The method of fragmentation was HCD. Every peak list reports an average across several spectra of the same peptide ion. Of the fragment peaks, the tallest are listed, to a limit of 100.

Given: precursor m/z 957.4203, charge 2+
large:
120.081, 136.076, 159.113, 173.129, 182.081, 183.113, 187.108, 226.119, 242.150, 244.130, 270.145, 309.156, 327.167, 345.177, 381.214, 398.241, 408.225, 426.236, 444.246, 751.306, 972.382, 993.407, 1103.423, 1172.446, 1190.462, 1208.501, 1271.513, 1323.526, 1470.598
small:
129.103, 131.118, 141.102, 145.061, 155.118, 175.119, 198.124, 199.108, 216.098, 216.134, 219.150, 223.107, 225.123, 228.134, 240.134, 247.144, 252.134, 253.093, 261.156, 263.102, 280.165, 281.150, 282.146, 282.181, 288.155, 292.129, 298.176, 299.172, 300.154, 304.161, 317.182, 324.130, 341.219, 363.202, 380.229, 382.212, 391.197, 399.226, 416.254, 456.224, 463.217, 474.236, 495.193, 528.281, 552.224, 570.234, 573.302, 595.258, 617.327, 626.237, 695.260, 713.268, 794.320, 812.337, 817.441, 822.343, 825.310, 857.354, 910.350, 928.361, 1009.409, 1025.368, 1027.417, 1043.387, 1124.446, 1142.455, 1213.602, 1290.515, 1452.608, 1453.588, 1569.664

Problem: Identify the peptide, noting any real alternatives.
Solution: GSVTVFDSQGNAHDMSVY
Reliability: 0.99

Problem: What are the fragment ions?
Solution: 120.081 [F immonium]; 136.076 [Y immonium]; 145.061 [b2]; 159.113 [int SV-CO]; 182.081 [y1]; 187.108 [int SV]; 216.098 [int SQ]; 216.134 [a3]; 219.150 [int VF-CO]; 226.119 [b3-H2O]; 244.130 [b3]; 247.144 [int VF]; 253.093 [int HD]; 263.102 [int FD]; 270.145 [int SVT-H2O]; 281.150 [y2]; 288.155 [int SVT]; 317.182 [a4]; 324.130 [int AHD]; 327.167 [b4-H2O]; 345.177 [b4]; 416.254 [a5]; 426.236 [b5-H2O]; 444.246 [b5]; 463.217 [int TVFD]; 573.302 [b6-H2O]; 751.306 [y6]; 822.343 [y7]; 993.407 [y9]; 1208.501 [y11]; 1323.526 [y12]; 1470.598 [y13]; 1569.664 [y14]

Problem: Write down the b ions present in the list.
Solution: b2, b3, b4 and b5.